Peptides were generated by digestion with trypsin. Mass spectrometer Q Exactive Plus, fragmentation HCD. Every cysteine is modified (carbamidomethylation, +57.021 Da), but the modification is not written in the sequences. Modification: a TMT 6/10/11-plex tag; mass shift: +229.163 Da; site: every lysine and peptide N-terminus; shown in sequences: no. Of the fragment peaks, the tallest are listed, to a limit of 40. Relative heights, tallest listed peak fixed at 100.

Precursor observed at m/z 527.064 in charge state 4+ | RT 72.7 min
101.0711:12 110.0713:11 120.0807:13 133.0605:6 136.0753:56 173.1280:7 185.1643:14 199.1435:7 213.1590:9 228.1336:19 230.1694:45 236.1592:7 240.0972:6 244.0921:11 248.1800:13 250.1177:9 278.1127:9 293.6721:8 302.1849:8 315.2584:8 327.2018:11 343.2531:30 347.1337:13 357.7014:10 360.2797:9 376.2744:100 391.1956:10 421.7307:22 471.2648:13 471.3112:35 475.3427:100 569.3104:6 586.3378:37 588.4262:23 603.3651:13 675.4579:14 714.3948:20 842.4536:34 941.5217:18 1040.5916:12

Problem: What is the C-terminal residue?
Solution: Lysine (K).

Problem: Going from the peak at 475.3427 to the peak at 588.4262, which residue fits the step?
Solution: For a gap of 113.0835, the match is leucine or isoleucine (L/I), with residue mass 113.0841.

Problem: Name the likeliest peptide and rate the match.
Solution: LQDQQVVINYSIVK
Match confidence: confident

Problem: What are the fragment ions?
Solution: 376.2744 is y1 +K, 475.3427 is y2 +V, 588.4262 is y3 +I, 675.4579 is y4 +S, 343.2531 is b1 +L, 471.3112 is b2 +Q, 586.3378 is b3 +D, 714.3948 is b4 +Q, 842.4536 is b5 +Q, 941.5217 is b6 +V, 1040.5916 is b7 +V, 569.3104 is b3-NH3, 315.2584 is a1, 185.1643 is internal VI-CO, 199.1435 is internal VV, 213.1590 is internal VI, 228.1336 is internal QV, 244.0921 is internal QD, 250.1177 is internal NY-CO, 278.1127 is internal NY, 327.2018 is internal QVV, 391.1956 is internal INY, 101.0711 is immonium Q, 136.0753 is immonium Y, 230.1694 is tag ion